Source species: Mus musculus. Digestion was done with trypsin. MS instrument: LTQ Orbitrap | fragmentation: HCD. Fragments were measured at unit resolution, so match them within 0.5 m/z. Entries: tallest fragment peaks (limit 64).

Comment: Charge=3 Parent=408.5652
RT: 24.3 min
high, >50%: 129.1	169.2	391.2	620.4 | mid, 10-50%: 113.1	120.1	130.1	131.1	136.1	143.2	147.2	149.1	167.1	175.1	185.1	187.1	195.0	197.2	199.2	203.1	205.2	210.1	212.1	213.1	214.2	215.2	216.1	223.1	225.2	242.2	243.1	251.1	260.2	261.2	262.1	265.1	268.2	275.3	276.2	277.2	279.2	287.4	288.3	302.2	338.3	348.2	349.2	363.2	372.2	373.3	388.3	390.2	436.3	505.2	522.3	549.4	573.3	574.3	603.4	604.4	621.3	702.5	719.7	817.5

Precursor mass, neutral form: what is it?
1222.674 Da, from (m/z − 1.00728) × 3.

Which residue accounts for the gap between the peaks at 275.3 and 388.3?
The peaks are 113.0 apart, matching leucine or isoleucine (L/I) with residue mass 113.1.

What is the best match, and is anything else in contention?
KFMDVSQLKK
Probability correct: 99%

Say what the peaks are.
imm. F at 120.1; y1-H2O at 129.1; y1 at 147.2; y2 at 275.3; y5^2+ or b5-H2O^2+ at 302.2; y3 at 388.3; b3-NH3 at 390.2; b4-NH3 at 505.2; b4 at 522.3; y5 at 603.4; y5 M+1 at 604.4; y6 at 702.5; y7 at 817.5

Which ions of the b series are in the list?
b4.

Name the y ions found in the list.
y1, y2, y3, y5, y6 and y7.